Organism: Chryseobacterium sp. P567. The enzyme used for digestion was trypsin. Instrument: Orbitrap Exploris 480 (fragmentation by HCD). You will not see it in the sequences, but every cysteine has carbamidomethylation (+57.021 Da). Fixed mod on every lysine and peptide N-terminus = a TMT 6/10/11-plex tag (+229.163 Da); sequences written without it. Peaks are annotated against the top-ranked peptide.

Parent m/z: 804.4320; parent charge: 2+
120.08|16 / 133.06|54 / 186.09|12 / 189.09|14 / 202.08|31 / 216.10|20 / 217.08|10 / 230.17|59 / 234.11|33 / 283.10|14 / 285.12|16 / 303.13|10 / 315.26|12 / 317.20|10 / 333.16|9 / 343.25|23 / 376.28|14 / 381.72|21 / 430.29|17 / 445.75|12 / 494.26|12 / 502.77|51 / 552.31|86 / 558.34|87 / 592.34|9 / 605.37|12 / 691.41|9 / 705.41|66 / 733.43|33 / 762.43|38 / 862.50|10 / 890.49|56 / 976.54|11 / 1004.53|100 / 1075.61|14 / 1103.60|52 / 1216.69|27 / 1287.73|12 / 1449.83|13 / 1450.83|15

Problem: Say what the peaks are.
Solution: 120.08 (imm(F)), 133.06 (y(1)), 186.09 (int GQ), 189.09 (int ST), 216.10 (y(2)-H2O), 217.08 (y(2)-NH3), 230.17 (intact tag), 234.11 (y(2)), 303.13 (y(3)-H2O), 317.20 (b(1)), 333.16 (int QFG), 430.29 (b(2)), 558.34 (b(3)), 705.41 (b(4)), 762.43 (b(5)), 862.50 (a(6)), 890.49 (b(6)), 976.54 (a(7)), 1004.53 (b(7)), 1075.61 (a(8)), 1103.60 (b(8)), 1216.69 (b(9)), 1287.73 (b(10))

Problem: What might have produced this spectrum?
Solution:
1) SLQFGQNVLASTN (confidence 99%)

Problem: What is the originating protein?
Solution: oligopeptidase A (AOB46_20555, A0A0N0IU69, Chryseobacterium indologenes), residues 166 to 178 (shared; other genes: 5).